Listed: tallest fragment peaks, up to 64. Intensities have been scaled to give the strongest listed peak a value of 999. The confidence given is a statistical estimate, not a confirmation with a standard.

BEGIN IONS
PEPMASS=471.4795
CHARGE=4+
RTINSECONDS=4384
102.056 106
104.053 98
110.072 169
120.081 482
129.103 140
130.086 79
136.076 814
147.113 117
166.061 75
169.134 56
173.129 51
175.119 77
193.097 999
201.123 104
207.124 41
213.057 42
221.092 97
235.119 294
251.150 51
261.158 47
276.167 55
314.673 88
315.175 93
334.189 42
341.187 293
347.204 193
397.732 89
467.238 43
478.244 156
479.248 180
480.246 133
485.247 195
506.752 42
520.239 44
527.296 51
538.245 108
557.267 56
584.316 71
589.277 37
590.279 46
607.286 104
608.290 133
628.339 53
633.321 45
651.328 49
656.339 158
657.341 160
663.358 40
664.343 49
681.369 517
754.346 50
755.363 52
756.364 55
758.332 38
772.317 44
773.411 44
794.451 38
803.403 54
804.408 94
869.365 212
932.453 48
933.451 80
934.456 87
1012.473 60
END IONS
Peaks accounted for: Imm-H (110.072); y1-18 (129.103); y1-17 (130.086); Imm-Y (136.076); y1 (147.113); internal SI-28 (173.129); a2 (193.097); internal SI (201.123); internal PH-28 (207.124); b2 (221.092); internal PH (235.119); internal HL (251.150); y2 (261.158); internal PVH (334.189); y6^2 (341.187); y7^2 (397.732); y4-18 (467.238); y4 (485.247); y9^2 (506.752); internal PHLCS (538.245); y5 (584.316); internal PHLCSI (651.328); y6-18 (663.358); y6-17 (664.343); y6 (681.369); b7 (758.332); y7 (794.451)
Putative peptide: GYPHLCSICDLPVHSNK (0.99)
Modified residues: none | Elemental formula: C82H127N23O24S2 | Explained intensity: 56% | Cleavages seen: 9 of 16 | Stretches of unproven order: G1-Y2, P3-S7, C9-D10, H14-S15
Looks chimeric with: DGVREVFEMATR (3+, m/z 470.57): y1 (175.119); y2 (276.167); y3 (347.204); y4 (478.244); b5 (557.267); y5 (607.286); b6 (656.339); b7 (803.403); b8 (932.453)

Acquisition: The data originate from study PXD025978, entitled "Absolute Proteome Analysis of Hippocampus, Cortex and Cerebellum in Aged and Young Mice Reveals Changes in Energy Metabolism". Sample: Mus musculus. Protease: trypsin. Note that the data were acquired on Q Exactive HF with HCD fragmentation.